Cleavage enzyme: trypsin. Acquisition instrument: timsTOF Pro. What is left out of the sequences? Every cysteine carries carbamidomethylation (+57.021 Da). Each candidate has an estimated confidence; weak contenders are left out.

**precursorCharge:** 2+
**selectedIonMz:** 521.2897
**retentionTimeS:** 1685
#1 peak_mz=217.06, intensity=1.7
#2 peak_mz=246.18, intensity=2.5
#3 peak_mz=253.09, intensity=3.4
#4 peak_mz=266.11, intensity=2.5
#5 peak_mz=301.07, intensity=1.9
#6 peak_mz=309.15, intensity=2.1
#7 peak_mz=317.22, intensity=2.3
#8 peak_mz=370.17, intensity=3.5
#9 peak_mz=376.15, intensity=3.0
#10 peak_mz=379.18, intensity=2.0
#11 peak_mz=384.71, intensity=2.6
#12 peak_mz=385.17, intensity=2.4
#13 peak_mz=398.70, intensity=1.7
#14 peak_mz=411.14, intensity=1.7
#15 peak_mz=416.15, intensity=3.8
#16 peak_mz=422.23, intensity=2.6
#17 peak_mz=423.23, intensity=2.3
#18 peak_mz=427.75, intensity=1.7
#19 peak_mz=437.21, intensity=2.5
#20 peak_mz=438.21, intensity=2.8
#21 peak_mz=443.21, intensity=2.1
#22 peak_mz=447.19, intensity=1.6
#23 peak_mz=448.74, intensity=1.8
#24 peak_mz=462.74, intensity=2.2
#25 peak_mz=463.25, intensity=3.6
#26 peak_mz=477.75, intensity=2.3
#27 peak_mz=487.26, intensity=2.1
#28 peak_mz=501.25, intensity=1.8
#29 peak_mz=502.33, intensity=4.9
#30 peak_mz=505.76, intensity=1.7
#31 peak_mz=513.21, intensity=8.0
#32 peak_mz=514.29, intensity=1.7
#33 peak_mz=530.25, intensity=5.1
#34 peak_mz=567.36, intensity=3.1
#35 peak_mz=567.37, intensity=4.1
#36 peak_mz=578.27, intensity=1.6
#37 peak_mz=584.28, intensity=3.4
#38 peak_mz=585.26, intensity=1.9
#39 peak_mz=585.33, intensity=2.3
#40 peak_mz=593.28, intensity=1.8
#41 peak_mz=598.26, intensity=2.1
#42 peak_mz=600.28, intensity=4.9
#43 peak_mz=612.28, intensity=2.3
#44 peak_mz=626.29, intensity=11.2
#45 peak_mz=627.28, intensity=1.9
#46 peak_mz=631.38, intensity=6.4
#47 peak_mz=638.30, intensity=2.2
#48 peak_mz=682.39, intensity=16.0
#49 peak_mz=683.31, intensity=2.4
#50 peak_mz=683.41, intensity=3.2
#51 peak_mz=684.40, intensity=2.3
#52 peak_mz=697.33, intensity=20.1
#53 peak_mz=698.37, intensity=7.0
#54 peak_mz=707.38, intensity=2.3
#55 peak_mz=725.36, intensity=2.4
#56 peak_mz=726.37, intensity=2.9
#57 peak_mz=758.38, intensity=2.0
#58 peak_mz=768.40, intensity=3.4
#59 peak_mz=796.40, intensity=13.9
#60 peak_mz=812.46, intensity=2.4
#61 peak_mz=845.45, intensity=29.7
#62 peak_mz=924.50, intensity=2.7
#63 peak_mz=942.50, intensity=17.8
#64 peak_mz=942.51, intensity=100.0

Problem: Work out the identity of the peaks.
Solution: y2 +VK 246.18, y3 +A 317.22, y5 +HI 567.36, y6 +D 682.39, y7 +Y 845.45, y7(2+) 423.23, y8 +P 942.50, b5 612.28, b6 +I 725.36, b7 +A 796.40, b7(2+) 398.70, y8-H2O 924.50, y8-H2O(2+) 462.74, a7 768.40, int PYD 376.15, int PYDH 513.21, int PYDHI 626.29, int PYDHIA 697.33

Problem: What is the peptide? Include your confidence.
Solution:
1. VPYDHIAVK [near certain]

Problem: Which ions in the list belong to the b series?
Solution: b5, b6 and b7.

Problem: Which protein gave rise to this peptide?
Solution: Carbamoyl phosphate synthase large chain (carB, Q9A4D6), residues 899 to 907.

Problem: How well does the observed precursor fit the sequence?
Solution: Referenced to the computed m/z of 521.2900, the error is -0.6 ppm.

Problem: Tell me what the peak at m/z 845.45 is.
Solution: For m/z 845.45, the assignment is y7: the last 7 residues (YDHIAVK), charge 1+.